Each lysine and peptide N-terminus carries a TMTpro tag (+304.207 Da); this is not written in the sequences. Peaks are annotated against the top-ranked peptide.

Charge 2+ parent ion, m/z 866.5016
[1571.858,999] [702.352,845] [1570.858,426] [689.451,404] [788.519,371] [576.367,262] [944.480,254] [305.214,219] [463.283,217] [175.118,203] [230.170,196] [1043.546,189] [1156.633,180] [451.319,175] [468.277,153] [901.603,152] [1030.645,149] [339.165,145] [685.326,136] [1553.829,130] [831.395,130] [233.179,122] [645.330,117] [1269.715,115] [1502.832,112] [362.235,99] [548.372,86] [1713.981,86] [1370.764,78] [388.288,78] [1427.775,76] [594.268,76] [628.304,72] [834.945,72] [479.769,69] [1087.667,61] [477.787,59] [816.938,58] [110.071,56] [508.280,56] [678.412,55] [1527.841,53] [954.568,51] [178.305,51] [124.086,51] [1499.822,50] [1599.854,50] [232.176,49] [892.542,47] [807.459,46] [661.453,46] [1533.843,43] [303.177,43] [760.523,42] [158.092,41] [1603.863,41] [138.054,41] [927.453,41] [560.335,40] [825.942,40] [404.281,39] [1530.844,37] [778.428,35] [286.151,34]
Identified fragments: 175.118 y1 +R, 303.177 y2 +Q, 645.330 y6, 702.352 y7 +G, 831.395 y8 +E, 944.480 y9 +L, 1043.546 y10 +V, 1156.633 y11 +L, 1269.715 y12 +L, 1370.764 y13 +T, 362.235 b1 +G, 463.283 b2 +T, 576.367 b3 +L, 689.451 b4 +L, 788.519 b5 +V, 901.603 b6 +L, 1030.645 b7 +E, 1087.667 b8 +G, 158.092 y1-NH3, 286.151 y2-NH3, 628.304 y6-NH3, 685.326 y7-NH3, 927.453 y9-NH3, 548.372 a3, 661.453 a4, 760.523 a5, 305.214 intact tag
Matches:
1) GTLLVLEGPGTSQR (firm, 99%)
Chemical formula: C69[13C]7H131N19[15N]2O24
Error: +2.0 ppm
Intensity explained: 54%
Bond coverage: 10 of 13
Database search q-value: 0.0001
Species: Mus musculus
Observed mass: 1730.989 Da
Order not fixed by the main ion series: P9-S12

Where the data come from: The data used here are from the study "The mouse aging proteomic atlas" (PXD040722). The sample under study is from Mus musculus. Digest: trypsin. Instrument = Orbitrap Fusion Lumos.